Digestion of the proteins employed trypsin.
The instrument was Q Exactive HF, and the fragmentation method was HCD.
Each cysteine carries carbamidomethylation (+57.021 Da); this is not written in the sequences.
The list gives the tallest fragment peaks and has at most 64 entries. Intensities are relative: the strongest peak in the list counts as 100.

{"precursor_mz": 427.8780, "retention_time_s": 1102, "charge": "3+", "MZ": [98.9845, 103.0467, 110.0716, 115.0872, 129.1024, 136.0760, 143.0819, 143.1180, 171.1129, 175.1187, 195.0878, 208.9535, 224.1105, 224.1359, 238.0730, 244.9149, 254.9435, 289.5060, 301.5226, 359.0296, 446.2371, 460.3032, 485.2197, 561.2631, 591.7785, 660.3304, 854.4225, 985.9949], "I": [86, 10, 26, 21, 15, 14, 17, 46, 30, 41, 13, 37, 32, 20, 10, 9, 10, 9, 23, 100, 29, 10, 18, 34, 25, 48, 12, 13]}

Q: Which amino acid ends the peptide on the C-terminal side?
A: R, that is, arginine.

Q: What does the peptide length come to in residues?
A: Length: 13 residues.

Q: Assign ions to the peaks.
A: y1 at 175.1187, y4 at 446.2371, y5 at 561.2631, y6 at 660.3304, y9 2+ at 485.2197, y12 2+ at 591.7785, b2 at 171.1129, a2 at 143.1180, internal-AA-CO at 115.0872, internal-AA at 143.0819, internal-GH at 195.0878, Imm-H at 110.0716

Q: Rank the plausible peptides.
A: VAAADGHVDAAER
Match probability: 0.99

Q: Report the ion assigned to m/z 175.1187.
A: It is y1 at m/z 175.1187: the last residue (R), charge 1+.

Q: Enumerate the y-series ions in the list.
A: y1, y4, y5, y6, y9 and y12.